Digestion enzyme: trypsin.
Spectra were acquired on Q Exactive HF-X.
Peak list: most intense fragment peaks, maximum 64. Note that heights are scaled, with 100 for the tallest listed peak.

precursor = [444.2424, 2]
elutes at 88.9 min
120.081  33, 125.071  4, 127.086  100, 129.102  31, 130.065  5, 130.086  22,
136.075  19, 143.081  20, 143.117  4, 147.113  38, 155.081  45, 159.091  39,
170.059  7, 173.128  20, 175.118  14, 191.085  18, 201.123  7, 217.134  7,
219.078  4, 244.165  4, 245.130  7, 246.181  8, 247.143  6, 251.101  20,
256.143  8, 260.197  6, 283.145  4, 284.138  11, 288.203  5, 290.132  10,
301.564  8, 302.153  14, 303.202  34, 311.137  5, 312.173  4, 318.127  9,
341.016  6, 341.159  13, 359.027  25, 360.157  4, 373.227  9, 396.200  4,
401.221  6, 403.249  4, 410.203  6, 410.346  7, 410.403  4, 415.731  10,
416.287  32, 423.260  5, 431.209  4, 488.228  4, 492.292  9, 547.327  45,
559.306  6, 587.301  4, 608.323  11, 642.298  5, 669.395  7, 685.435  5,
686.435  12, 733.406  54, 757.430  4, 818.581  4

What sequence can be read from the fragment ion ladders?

From precursor m/z 444.2424 and charge 2+, the neutral mass comes to 886.470 Da.

y ions in order from the C-terminus, measured from water plus a proton (19.018):
y1 147.113: +128.095 = K
y2 246.181: +99.068 = V
y3 303.202: +57.021 = G
y4 416.287: +113.085 = L/I
y5 547.327: +131.040 = M
y6 733.406: +186.079 = W
What is left from the last y ion to MH+: 154.07 = possibly G + P (order not shown)

b series read N-terminus first; origin at a proton (1.007):
b2 155.081: +154.074 = possibly G + P (order not shown)
b3 341.159: +186.078 = W

What the steps support is [154.074]WMLGVK; they leave the rest open. Read L as L or I.

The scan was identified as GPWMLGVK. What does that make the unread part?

- GP: calculated 154.074, observed 154.074
Peptide mass: 886.473 Da (calculated).

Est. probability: 0.99
Fragment assignments: {"y1+": 147.113, "y2+": 246.181, "y3+": 303.202, "y4+": 416.287, "y5+": 547.327, "y6+": 733.406, "y7++": 415.731, "b2+": 155.081, "b3+": 341.159, "y1-H2O+": 129.102, "y1-NH3+": 130.086, "a2+": 127.086, "internal ML-CO": 217.134, "internal ML": 245.130, "internal PW-CO": 256.143, "internal PW": 284.138, "internal WM-CO": 290.132, "internal MLG": 302.153, "internal WM": 318.127, "internal MLGV": 401.221, "internal WML": 431.209, "internal WMLG": 488.228, "immonium W": 159.091}